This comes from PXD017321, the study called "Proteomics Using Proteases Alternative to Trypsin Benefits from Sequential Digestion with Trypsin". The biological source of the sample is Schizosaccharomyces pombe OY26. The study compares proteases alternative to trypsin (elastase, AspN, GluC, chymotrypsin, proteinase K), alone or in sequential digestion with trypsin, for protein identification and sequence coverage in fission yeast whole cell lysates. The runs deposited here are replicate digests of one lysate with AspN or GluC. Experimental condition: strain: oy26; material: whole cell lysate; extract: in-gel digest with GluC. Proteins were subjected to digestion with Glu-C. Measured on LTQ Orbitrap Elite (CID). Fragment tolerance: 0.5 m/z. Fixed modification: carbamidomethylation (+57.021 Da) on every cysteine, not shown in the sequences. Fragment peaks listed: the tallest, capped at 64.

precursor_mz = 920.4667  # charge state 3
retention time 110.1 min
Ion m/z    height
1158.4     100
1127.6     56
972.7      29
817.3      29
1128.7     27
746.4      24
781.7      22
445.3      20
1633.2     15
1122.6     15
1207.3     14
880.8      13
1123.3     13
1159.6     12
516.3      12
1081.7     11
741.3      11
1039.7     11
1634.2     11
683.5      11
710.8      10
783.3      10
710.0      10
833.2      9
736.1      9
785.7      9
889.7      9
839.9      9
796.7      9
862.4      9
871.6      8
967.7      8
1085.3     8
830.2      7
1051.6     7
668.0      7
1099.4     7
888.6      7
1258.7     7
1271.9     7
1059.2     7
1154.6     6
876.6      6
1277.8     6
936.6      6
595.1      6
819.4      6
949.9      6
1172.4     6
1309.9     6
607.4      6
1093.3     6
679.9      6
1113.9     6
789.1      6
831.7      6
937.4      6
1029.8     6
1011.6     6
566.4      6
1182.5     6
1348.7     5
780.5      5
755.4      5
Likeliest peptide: LLLNIGSGAGAAPVAGGAAAPAAADGEAPAEE (prob. 0.60)
Precursor neutral mass: 2758.378 Da
Assigned peaks: 445.3 (y4), 516.3 (y5), 607.4 (b6-NH3), 683.5 (a7), 710.8 (b17^2), 746.4 (b18^2), 781.7 (b19^2), 817.3 (y8 or b20^2), 936.6 (b23^2), 967.7 (b11), 1029.8 (b25^2), 1113.9 (b27-H2O^2), 1122.6 (b27^2), 1127.6 (y12), 1128.7 (y12+i), 1158.4 (b28^2), 1277.8 (a15), 1633.2 (b20), 1634.2 (b20+i)